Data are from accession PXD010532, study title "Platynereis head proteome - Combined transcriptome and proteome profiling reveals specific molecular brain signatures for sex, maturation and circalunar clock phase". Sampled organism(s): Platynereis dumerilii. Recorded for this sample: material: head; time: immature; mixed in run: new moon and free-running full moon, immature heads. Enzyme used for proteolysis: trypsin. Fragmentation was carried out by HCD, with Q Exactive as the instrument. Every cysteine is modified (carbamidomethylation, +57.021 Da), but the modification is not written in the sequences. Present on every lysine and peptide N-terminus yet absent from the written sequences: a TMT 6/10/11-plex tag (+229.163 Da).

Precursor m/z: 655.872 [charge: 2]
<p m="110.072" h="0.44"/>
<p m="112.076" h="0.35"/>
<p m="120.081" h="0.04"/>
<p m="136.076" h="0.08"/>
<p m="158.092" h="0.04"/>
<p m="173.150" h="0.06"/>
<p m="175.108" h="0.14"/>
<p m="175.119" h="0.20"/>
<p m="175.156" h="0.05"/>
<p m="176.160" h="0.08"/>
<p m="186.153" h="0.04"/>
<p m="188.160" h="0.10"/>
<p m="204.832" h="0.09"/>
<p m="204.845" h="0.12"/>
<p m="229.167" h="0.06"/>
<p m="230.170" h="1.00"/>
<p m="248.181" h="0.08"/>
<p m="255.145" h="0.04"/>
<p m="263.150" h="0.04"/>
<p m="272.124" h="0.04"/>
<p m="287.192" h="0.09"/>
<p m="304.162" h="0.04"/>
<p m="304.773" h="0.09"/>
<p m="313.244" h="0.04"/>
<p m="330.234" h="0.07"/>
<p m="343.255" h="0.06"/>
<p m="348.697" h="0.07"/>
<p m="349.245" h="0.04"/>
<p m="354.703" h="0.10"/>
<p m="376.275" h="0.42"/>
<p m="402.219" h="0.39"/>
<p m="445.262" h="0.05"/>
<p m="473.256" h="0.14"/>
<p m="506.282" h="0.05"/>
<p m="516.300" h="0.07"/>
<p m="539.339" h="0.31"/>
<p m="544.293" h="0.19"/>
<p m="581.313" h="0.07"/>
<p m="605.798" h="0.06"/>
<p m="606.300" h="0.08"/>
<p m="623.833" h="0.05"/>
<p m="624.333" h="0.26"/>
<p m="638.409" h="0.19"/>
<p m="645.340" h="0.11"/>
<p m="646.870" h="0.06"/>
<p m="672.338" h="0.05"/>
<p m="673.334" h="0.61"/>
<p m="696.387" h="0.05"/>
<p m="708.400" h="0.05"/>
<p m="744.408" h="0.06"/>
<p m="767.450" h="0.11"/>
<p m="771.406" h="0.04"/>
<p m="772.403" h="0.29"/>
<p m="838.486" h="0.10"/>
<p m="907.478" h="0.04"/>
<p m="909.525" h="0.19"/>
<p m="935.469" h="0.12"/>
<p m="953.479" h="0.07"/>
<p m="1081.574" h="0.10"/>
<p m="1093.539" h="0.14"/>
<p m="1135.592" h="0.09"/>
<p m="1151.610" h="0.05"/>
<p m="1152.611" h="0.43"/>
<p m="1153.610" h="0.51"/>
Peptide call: GN[+0.9840]AAEVYK [99%]
Modifications: deamidation on N2
Formula: C53[13C]8H97N11[15N]2O18
Calculated monoisotopic mass: 1309.7284 Da
Matched intensity: 50%
Cleavages seen: 7 of 7
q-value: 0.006
Order not shown by the fragments: none
Fragment annotation: 136.076 immonium Y; 230.170 whole tag; 272.124 int. AAE; 287.192 b1; 376.275 y1; 402.219 b2; 445.262 a3; 473.256 b3; 516.300 a4; 539.339 y2; 544.293 b4; 638.409 y3; 645.340 a5; 646.870 p-H2O++; 673.334 b5; 744.408 a6; 767.450 y4; 772.403 b6; 838.486 y5; 907.478 a7; 909.525 y6; 935.469 b7